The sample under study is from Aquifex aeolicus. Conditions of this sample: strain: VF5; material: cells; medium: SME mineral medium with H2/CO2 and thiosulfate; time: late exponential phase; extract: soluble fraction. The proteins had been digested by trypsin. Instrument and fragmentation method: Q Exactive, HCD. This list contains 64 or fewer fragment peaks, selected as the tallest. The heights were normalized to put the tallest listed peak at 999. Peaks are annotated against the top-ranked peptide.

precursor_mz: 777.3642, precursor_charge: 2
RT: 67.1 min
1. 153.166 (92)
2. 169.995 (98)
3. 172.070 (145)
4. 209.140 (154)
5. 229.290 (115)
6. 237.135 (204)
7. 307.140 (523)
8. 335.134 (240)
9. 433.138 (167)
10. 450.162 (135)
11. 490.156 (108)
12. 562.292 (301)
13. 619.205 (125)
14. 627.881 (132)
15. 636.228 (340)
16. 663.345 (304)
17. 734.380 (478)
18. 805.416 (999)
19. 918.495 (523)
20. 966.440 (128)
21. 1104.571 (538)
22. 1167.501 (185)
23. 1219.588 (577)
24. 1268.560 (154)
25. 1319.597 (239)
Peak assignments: b1 172.070, a2 307.140, b2 335.134, b3-NH3 433.138, b3 450.162, b4-NH3 490.156, y5 562.292, b5-NH3 619.205, b5 636.228, y6 663.345, y7 734.380, y8 805.416, y9 918.495, y11 1104.571, y12 1219.588
Top hit: [Carbamidomethyl]-NYDGEIAATASTQR
Match confidence: 80%
Neutral mass: 1552.714 Da